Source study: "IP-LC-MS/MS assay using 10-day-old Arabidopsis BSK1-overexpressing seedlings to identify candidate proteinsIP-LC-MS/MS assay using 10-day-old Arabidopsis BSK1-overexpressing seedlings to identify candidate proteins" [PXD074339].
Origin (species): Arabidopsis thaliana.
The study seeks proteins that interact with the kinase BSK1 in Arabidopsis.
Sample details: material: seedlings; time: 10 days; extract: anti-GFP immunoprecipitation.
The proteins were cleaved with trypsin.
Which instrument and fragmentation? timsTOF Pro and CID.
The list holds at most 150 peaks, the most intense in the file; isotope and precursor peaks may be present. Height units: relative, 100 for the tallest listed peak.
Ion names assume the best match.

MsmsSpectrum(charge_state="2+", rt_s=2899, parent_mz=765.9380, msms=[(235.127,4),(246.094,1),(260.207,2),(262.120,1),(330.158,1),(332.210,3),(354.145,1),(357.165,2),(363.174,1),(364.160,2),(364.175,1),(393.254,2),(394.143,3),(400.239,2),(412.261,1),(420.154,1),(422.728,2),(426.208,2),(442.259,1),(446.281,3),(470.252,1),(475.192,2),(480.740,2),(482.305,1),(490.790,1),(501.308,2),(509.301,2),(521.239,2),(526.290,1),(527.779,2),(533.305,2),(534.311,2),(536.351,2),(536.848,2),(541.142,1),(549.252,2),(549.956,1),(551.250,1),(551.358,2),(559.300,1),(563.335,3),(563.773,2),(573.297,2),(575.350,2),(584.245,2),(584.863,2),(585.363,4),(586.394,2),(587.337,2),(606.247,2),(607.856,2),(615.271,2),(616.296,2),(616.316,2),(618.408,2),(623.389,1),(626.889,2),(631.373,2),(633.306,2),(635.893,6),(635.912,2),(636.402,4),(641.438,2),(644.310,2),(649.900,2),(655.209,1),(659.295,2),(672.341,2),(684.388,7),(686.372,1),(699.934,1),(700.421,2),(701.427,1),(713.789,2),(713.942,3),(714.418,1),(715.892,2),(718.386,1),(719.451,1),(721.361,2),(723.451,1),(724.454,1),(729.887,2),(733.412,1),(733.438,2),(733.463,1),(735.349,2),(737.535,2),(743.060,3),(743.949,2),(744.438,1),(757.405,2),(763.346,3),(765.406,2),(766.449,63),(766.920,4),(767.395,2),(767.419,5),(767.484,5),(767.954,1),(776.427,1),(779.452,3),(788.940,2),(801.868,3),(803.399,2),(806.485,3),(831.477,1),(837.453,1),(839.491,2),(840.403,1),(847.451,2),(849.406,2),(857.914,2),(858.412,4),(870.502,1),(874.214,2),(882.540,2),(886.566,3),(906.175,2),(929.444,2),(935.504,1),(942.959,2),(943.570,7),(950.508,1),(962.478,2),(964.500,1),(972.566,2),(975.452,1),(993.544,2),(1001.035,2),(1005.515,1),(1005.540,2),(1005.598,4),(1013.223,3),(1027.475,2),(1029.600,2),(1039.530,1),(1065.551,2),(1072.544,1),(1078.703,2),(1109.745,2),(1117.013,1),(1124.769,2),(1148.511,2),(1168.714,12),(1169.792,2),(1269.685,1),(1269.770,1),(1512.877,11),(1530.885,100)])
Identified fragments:
y3: 446.28
y4: 533.31
y6: 733.44
y8: 943.57
y10: 1168.71
y10++: 584.86
y11: 1269.77
b2: 262.12
b3: 363.17
y12-NH3++: 700.42
b9-H2O++: 490.79
b12-NH3++: 684.39
p: 1530.89
y4 13C: 534.31
Candidate: NFTPKPITVSWLK [toss-up, 40%]
Precursor neutral mass: 1529.861 Da